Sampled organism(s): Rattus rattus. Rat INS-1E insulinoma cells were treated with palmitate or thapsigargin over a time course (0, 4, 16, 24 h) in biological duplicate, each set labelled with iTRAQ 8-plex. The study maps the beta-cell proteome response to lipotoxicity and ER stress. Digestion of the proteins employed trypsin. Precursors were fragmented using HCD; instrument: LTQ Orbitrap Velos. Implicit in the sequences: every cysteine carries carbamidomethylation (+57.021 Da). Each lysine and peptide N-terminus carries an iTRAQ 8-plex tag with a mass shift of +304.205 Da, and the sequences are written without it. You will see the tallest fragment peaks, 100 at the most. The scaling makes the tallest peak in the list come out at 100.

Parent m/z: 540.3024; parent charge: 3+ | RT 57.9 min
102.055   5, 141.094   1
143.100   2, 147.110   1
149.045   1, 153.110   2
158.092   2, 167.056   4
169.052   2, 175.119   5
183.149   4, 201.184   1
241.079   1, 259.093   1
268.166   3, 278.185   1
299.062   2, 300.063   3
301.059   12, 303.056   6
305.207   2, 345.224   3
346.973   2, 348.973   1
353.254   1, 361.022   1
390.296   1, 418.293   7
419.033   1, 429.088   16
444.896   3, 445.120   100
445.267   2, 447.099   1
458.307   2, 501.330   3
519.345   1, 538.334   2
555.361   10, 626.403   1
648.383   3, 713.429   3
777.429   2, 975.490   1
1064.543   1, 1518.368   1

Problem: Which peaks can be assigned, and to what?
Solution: 102.055 imm E | 158.092 y1-NH3 | 175.119 y1 | 268.166 int PIG | 278.185 y5++ | 305.207 intact tag | 345.224 y3 | 390.296 a1 | 418.293 b1 | 458.307 y4 | 501.330 b2-H2O | 519.345 b2 | 538.334 y5-NH3 | 555.361 y5 | 626.403 y6 | 648.383 b3 | 713.429 y7 | 777.429 b4 | 975.490 b6-H2O | 1064.543 b7

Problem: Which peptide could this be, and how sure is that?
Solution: LTEEESAPIGIR (very high)

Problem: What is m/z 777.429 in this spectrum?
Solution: At m/z 777.429 the ion is b4, which denotes the first 4 residues (LTEE), charge 1+.

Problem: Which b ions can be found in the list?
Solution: b1, b2, b3, b4 and b7.